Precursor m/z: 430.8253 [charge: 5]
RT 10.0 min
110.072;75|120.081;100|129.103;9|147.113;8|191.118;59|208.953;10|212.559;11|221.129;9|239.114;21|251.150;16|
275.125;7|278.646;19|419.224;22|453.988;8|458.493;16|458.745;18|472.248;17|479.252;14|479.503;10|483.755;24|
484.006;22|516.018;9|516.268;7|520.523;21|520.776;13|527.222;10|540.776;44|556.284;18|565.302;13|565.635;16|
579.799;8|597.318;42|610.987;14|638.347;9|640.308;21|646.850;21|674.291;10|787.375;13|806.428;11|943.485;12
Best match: AFTHSSNLVLHHHIHTGNK, 99%
Elemental formula: C95H144N32O26
Calculated mass: 2149.0930 Da
Bonds covered: 10 of 18
Protein: Zinc finger protein 251 (ZNF251, Q9BRH9)
Stretches of unproven order: A1-T3, S5-L8, H13-I14, T16-N18
Identified fragments: 110.07 [H immonium], 120.08 [F immonium], 129.10 [y1-H2O], 147.11 [y1], 191.12 [a2], 239.11 [int. TH], 251.15 [int. LH], 275.13 [int. HH], 278.65 [y5 2+], 419.22 [y4], 472.25 [y8 2+], 540.78 [y9 2+], 556.28 [y5], 565.30 [y15 3+], 565.64 [y15 3+ M+1], 597.32 [y10 2+], 610.99 [y16 3+], 646.85 [y11 2+], 806.43 [y7], 943.49 [y8]

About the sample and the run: Sample: Homo sapiens. Conditions of this sample: strain: U2OS; material: cells; method: Q Exactive HF; fraction: F6. The peptides result from digestion with trypsin. Ions fragmented via HCD.